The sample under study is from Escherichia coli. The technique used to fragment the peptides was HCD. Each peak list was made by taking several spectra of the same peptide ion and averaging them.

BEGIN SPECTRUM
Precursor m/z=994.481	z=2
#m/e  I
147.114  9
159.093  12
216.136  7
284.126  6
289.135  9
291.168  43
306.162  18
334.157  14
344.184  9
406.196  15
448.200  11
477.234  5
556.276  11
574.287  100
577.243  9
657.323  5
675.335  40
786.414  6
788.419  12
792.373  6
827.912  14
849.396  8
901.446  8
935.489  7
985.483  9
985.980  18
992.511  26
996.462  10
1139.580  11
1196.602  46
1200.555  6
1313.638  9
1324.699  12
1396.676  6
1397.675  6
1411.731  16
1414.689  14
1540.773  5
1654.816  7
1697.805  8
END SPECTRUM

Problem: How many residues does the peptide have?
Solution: It contains 18 residues.

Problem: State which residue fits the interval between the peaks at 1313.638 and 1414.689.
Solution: A difference of 101.051 is observed; it matches threonine (T), residue mass 101.048.

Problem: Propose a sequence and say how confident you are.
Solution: WFNESKGFGFITPADGSK
Confidence in the match: 0.99
Runners-up: none close

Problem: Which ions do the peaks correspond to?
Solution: y1 at 147.114 | y3 at 291.168 | y4 at 406.196 | y5 at 477.234 | y6 at 574.287 | y7 at 675.335 | y8 at 788.419 | y9 at 935.489 | y10 at 992.511 | y11 at 1139.580 | y12 at 1196.602 | y13 at 1324.699 | y14 at 1411.731 | y15 at 1540.773 | y16 at 1654.816 | y16++ at 827.912 | y17++ at 901.446 | b2 at 334.157 | b3 at 448.200 | b4 at 577.243 | b6 at 792.373 | b7 at 849.396 | b8 at 996.462 | b10 at 1200.555 | b11 at 1313.638 | b11++ at 657.323 | b12 at 1414.689 | b15 at 1697.805 | y2-H2O at 216.136 | y6-H2O at 556.276 | b12-H2O at 1396.676 | a2 at 306.162 | precursor-H2O++ at 985.483 | precursor-NH3++ at 985.980 | PAD internal at 284.126 | immonium W at 159.093 | b12-H2O 13C at 1397.675

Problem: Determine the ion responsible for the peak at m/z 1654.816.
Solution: That peak, m/z 1654.816, is y16: the last 16 residues (NESKGFGFITPADGSK), charge 1+.

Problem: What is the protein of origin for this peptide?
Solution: Cold shock-like protein CspC (cspC, P0A9Y6), residues 10 to 27.

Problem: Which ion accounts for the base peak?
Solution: You are looking at y6 at m/z 574.287, which corresponds to the last 6 residues (PADGSK), charge 1+.

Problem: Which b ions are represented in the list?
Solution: b2, b3, b4, b6, b7, b8, b10, b11, b12 and b15.